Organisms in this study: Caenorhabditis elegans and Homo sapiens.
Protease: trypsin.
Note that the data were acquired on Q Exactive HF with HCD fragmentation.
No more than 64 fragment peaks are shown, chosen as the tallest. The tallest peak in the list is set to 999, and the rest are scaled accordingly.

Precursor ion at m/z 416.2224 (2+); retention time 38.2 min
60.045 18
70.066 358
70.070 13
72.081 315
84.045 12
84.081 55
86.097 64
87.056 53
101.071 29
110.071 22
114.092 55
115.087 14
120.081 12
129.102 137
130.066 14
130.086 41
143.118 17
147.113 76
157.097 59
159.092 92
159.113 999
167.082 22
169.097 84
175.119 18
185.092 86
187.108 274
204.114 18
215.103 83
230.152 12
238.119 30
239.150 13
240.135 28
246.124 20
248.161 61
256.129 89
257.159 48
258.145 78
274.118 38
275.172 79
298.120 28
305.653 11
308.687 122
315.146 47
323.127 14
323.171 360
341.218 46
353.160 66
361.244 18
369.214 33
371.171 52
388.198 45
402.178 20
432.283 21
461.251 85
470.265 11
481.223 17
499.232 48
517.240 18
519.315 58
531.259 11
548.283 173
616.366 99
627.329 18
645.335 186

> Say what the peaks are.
[(60.045, "a1"), (70.066, "P immonium"), (72.081, "V immonium"), (84.045, "Q-NH3 immonium"), (84.081, "K-NH3 immonium"), (101.071, "Q immonium"), (129.102, "y1-H2O"), (130.086, "y1-NH3"), (147.113, "y1"), (157.097, "PS-CO internal"), (159.092, "W immonium"), (159.113, "a2"), (167.082, "PS-H2O internal"), (169.097, "b2-H2O"), (185.092, "PS internal"), (187.108, "b2"), (246.124, "SW-CO internal"), (257.159, "y2-H2O"), (258.145, "y2-NH3"), (274.118, "SW internal"), (275.172, "y2"), (315.146, "WQ internal"), (323.171, "y5^2"), (353.160, "PSW-H2O internal"), (371.171, "PSW internal"), (402.178, "SWQ internal"), (461.251, "y3"), (499.232, "PSWQ internal"), (531.259, "y4-NH3"), (548.283, "y4"), (627.329, "y5-H2O"), (645.335, "y5")]

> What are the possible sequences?
SVPSWQK, near certain
Probably co-isolated: VDPSAITK, charge 2, m/z 415.73; its peaks: b2 215.103, y2 248.161, y3 361.244, y4 432.283, y5 519.315, y6 616.366